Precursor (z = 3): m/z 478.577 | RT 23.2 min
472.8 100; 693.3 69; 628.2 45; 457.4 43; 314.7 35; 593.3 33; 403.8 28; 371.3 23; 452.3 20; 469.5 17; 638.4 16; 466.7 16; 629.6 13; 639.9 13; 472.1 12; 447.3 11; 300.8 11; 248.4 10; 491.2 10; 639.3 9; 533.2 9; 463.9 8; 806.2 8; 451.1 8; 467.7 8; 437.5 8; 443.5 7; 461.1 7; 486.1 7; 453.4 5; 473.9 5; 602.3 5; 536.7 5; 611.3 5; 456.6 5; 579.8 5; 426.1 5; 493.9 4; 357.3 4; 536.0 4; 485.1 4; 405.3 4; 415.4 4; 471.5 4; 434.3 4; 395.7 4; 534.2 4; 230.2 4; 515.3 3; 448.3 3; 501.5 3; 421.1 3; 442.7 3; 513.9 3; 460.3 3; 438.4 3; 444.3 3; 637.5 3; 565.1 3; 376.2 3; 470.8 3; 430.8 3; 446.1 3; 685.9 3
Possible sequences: {"(+229.16)-FNHIC(+57.02)EQTR": "99%"}
Chemical formula: C58[13C]4H97N18[15N]O18S
Calculated monoisotopic mass: 1432.7084 Da
Organism: Mus musculus
Matched peaks: 314.7 (b3++) | 371.3 (b4++) | 403.8 (y6++) | 472.1 (y7++) | 491.2 (b2) | 533.2 (y4) | 534.2 (y4 isotope) | 628.2 (b3) | 693.3 (y5) | 806.2 (y6)

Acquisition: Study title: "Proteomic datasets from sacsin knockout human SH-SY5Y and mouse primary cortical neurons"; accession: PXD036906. The analysed material came from Mus musculus. Proteins were digested with trypsin. Which fragmentation method? CID. Fragment masses are of low resolution, good to about 0.5 m/z.